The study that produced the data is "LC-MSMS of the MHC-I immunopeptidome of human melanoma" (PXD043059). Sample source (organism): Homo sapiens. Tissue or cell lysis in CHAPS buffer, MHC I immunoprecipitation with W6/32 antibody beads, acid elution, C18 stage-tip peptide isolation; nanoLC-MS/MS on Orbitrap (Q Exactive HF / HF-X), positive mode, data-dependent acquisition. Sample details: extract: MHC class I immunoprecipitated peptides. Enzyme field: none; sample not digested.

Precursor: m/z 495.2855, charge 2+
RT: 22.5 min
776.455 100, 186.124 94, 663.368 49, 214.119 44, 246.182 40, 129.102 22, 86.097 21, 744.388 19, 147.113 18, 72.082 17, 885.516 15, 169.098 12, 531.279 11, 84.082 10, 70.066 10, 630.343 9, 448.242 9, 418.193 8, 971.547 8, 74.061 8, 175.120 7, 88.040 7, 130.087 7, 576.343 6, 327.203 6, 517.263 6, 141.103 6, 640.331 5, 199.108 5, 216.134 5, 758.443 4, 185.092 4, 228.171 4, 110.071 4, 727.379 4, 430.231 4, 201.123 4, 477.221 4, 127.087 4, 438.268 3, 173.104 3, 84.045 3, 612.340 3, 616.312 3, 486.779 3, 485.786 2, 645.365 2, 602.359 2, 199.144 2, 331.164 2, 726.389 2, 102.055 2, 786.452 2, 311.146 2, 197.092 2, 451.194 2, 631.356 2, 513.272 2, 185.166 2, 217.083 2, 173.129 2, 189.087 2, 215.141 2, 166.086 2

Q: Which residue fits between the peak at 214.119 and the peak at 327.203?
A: Observed 113.084, residue mass 113.084, matched to leucine or isoleucine (L/I).

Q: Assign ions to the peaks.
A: 147.113 y1+ +K, 246.182 y2+ +V, 448.242 y4+ +SD, 576.343 y5+ +K, 663.368 y6+ +S, 776.455 y7+ +I, 438.268 y8++ +V, 214.119 b2+ +NV, 327.203 b3+ +I, 744.388 b7+, 129.102 y1-H2O+, 130.087 y1-NH3+, 228.171 y2-H2O+, 430.231 y4-H2O+, 645.365 y6-H2O+, 758.443 y7-H2O+, 197.092 b2-NH3+, 612.340 b6-NH3+, 186.124 a2+, 486.779 precursor-NH3++, 173.129 int IS-CO, 201.123 int IS, 216.134 int SK, 331.164 int KSD, 418.193 int SKSD, 72.082 immonium V, 84.082 immonium K-NH3, 86.097 immonium L/I, 88.040 immonium D

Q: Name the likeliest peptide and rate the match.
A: {"NVISKSDVK": "99%"}

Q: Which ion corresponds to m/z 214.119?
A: Assignment for m/z 214.119: b2+, i.e. the first 2 residues (NV), charge 1+.

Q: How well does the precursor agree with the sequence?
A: With a calculated m/z of 495.2849, the error comes to +1.1 ppm.

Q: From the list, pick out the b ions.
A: b2, b3 and b7.